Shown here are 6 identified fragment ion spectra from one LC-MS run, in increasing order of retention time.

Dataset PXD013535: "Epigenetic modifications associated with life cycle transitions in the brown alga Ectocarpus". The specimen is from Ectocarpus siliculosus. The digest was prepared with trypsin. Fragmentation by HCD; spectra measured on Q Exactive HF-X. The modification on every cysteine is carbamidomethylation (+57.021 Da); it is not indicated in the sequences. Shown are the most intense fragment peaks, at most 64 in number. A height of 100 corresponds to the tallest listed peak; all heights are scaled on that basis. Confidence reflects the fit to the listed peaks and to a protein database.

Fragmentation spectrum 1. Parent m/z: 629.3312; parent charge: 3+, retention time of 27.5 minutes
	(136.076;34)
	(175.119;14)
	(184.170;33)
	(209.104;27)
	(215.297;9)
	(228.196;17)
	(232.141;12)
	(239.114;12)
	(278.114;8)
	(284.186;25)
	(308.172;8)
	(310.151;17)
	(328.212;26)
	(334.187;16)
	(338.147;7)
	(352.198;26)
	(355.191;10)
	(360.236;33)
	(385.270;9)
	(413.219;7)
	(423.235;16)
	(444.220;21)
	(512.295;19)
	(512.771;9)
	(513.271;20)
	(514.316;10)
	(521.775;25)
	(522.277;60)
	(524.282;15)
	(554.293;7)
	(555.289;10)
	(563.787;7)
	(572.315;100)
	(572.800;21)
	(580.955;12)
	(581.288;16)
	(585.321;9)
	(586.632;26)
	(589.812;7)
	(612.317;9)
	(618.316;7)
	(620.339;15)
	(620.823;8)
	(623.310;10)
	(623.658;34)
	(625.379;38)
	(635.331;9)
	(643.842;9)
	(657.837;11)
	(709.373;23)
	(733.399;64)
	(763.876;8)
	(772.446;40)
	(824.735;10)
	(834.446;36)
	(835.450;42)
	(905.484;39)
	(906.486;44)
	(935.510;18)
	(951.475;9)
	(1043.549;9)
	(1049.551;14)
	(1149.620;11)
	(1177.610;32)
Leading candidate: RGQAVLFYNQHPDGRK 99%
Intensity explained: 34% | Organism: Ectocarpus siliculosus | Stretches of unproven order: R1-V5, P12-D13, G14-K16
Matched peaks:
  360.24 y3
  572.32 y5
  709.37 y6
  355.19 y6^2
  951.48 y8
  512.30 b5
  625.38 b6
  772.45 b7
  935.51 b8
  1049.55 b9
  1177.61 b10
  657.84 b11^2
  763.88 b13^2
  555.29 y5-17
  1149.62 a10
  623.66 precursor-17^3
  136.08 imm. Y
Another precursor seems to contribute: ITHATPAGVYAR (2+, m/z 628.84): y1 175.12, b3 352.20, b4 423.24, b5 524.28, y7 733.40, y8 834.45, y9 905.48

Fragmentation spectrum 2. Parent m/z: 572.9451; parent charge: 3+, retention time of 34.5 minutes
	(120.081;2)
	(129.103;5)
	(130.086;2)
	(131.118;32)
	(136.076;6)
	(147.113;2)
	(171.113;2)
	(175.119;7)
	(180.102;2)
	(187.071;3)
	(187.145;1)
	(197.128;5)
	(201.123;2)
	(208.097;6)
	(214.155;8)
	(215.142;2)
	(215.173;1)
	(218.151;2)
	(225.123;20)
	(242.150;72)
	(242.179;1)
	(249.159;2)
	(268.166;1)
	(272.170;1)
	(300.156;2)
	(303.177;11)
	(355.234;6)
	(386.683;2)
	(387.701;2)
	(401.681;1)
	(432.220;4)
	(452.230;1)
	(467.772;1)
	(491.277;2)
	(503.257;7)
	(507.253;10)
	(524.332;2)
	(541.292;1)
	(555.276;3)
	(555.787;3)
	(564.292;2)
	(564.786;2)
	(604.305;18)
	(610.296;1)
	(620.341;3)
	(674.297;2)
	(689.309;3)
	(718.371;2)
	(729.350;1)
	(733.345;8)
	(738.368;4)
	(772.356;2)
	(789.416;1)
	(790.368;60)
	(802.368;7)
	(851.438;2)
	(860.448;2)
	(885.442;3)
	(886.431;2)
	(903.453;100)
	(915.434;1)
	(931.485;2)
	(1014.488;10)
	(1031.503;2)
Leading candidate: LM(ox)HYAGLLGAGM(ox)HDAK 90%
Intensity explained: 9% | Organism: Ectocarpus siliculosus | Stretches of unproven order: M2-G6, G9-A10, G11-D14
Matched peaks:
  147.11 y1
  218.15 y2
  674.30 y6
  401.68 y8^2
  915.43 y9
  802.37 y15^2
  689.31 b6
  129.10 y1-18
  130.09 y1-17
  201.12 y2-17
  452.23 y4-18
  610.30 y6-64
  851.44 y9-64
  197.13 b2-64
  136.08 imm. Y
Another precursor seems to contribute: LTAAAAAAAASEK (2+, m/z 573.31): y8 718.37, y9 789.42, y10 860.45, y11 931.49

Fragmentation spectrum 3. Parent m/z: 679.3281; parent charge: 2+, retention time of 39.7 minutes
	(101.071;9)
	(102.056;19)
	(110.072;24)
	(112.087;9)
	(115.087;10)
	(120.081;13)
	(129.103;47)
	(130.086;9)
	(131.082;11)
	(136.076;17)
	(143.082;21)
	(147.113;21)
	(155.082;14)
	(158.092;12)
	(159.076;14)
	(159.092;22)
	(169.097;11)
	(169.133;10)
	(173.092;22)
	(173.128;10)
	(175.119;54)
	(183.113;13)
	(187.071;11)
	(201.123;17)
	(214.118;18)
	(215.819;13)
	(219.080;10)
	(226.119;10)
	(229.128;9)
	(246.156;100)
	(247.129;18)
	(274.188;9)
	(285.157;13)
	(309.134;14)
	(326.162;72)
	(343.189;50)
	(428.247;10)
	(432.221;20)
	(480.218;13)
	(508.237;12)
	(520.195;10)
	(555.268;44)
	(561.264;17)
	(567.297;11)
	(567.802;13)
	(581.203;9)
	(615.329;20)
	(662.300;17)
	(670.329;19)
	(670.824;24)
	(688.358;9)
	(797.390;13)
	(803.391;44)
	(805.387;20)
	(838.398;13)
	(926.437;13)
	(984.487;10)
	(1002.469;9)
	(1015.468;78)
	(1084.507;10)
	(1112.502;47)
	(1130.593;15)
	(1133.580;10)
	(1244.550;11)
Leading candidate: WRPDLEEGEAR 99%
Intensity explained: 53% | Organism: Ectocarpus siliculosus | Stretches of unproven order: W1-R2, P3-D4, L5-E6, G8-E9
Matched peaks:
  175.12 y1
  246.16 y2
  432.22 y4
  561.26 y5
  803.39 y7
  1015.47 y9
  508.24 y9^2
  343.19 b2
  555.27 b4
  797.39 b6
  926.44 b7
  1112.50 b9
  158.09 y1-17
  229.13 y2-17
  326.16 b2-17
  1084.51 a9
  670.33 precursor-18^2
  159.08 int EG-28
  187.07 int EG
  102.06 imm. E
  112.09 imm. R-17
  159.09 imm. W

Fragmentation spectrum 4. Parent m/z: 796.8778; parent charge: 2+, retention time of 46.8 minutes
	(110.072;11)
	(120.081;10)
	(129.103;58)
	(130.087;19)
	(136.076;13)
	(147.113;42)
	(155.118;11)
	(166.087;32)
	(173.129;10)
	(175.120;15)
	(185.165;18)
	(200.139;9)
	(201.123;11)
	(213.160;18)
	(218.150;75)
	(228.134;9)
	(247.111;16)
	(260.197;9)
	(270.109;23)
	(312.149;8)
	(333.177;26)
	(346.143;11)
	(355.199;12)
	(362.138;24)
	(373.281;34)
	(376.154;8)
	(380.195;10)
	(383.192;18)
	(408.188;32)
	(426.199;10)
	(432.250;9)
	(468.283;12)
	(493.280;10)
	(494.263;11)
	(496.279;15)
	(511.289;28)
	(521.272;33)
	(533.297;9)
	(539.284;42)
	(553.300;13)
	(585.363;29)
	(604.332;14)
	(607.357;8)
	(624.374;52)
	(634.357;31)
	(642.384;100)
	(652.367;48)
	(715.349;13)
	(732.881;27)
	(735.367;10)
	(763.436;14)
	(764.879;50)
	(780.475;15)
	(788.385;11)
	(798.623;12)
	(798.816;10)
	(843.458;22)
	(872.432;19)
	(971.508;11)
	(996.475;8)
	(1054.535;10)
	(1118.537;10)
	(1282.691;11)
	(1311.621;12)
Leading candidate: VM(ox)DLM(ox)VHMATVDAK 99%
Intensity explained: 33% | Organism: Ectocarpus siliculosus | Stretches of unproven order: V1-M2
Matched peaks:
  147.11 y1
  218.15 y2
  333.18 y3
  432.25 y4
  533.30 y5
  604.33 y6
  735.37 y7
  872.43 y8
  971.51 y9
  1118.54 y10
  247.11 b2
  362.14 b3
  129.10 y1-18
  130.09 y1-17
  200.14 y2-18
  201.12 y2-17
  1054.54 y10-64
  764.88 precursor-64^2
  376.15 int M(ox)DL
  110.07 imm. H

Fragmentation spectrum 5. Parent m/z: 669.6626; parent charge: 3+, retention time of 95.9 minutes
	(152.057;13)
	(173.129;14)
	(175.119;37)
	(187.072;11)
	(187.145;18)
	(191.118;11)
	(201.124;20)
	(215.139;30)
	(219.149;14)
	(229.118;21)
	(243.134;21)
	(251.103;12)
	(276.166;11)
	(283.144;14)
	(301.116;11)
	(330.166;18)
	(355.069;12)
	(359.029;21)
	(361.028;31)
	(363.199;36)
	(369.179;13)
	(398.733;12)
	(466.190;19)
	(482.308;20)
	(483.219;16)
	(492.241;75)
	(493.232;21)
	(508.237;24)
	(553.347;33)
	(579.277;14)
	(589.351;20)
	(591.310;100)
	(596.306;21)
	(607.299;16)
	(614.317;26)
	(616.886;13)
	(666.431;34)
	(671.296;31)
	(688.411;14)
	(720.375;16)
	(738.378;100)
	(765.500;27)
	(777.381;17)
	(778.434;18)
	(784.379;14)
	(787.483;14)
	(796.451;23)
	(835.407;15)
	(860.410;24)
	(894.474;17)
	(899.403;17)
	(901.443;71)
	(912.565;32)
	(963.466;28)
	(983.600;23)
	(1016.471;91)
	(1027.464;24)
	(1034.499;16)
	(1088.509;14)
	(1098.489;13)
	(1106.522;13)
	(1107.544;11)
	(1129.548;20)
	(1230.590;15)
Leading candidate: QGDLSLYTLDYFVESTR 99%
Intensity explained: 56% | Organism: Ectocarpus siliculosus | Stretches of unproven order: Q1-D3, L4-L6
Matched peaks:
  175.12 y1
  276.17 y2
  363.20 y3
  492.24 y4
  591.31 y5
  738.38 y6
  901.44 y7
  1016.47 y8
  1129.55 y9
  1230.59 y10
  301.12 b3
  614.32 b6
  777.38 b7
  1106.52 b10
  720.38 y6-18
  607.30 y10-17^2
  483.22 b5-18
  596.31 b6-18
  860.41 b8-18
  1088.51 b10-18
  173.13 int LS-28
  187.15 int TL-28
  201.12 int LS
  215.14 int TL
  229.12 int DL
  330.17 int TLD
  493.23 int YTLD

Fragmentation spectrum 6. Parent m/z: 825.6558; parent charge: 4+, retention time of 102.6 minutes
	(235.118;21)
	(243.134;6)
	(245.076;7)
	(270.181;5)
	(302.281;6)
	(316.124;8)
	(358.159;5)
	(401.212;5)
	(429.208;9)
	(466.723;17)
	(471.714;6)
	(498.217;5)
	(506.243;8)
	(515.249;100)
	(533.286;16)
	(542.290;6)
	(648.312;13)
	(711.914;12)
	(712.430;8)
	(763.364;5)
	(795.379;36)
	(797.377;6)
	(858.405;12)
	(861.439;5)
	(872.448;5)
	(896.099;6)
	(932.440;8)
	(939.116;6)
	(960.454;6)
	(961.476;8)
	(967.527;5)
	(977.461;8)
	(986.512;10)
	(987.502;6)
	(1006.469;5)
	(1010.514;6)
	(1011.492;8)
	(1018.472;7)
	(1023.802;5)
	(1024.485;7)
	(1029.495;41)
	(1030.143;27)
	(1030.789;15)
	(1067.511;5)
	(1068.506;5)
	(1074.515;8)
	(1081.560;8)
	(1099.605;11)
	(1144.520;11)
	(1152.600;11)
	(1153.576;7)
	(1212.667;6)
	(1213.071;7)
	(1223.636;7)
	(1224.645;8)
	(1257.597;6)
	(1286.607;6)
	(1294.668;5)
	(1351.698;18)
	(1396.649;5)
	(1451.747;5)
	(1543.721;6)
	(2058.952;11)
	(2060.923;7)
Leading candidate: VLGTDELFNYLDKYELELDPHFDGIMGR 90%
Intensity explained: 49% | Organism: Ectocarpus siliculosus | Stretches of unproven order: L2-G3, T4-L7, N9-Y10, L11-E17, G24-R28
Matched peaks:
  533.29 y5
  648.31 y6
  795.38 y7
  932.44 y8
  466.72 y8^2
  1029.50 y9
  515.25 y9^2
  1144.52 y10
  1257.60 y11
  1074.52 y18^2
  1213.07 y20^2
  1286.61 y21^2
  1067.51 y27^3
  270.18 b3
  1011.49 y9-18
  506.24 y9-18^2
  235.12 int PH
  243.13 int EL
  245.08 int DE
  358.16 int DEL